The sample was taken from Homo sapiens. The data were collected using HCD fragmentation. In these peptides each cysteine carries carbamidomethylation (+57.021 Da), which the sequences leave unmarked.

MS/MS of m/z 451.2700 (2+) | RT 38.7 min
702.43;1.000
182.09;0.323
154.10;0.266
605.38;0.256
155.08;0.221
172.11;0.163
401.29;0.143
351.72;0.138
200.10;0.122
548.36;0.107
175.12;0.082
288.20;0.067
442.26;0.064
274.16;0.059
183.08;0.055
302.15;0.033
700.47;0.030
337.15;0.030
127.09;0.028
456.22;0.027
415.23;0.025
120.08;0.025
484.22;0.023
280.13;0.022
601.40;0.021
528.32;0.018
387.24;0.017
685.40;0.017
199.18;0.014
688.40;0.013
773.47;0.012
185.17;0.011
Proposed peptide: QAPGFLLR (90%)
PTMs: none
Formula: C42H68N12O10
Calculated mass: 900.5181 Da
Intensity explained: 87%
Bond coverage: 7 of 7
Protein: Chromodomain-helicase-DNA-binding protein 1-like (CHD1L, Q86WJ1)
Residues: 12-19
Precursor neutral mass: 900.525 Da
Peak labels: 120.08 = immonium F | 127.09 = internal PG-CO | 155.08 = internal PG | 172.11 = a2+ | 175.12 = y1+ | 182.09 = b2-H2O+ | 183.08 = b2-NH3+ | 200.10 = b2+ | 280.13 = b3-NH3+ | 288.20 = y2+ | 302.15 = internal PGF | 337.15 = b4-NH3+ | 351.72 = y6++ | 387.24 = y7++ | 401.29 = y3+ | 415.23 = internal PGFL | 442.26 = prec-H2O++ | 484.22 = b5-NH3+ | 528.32 = internal PGFLL | 548.36 = y4+ | 605.38 = y5+ | 685.40 = y6-NH3+ | 702.43 = y6+ | 773.47 = y7+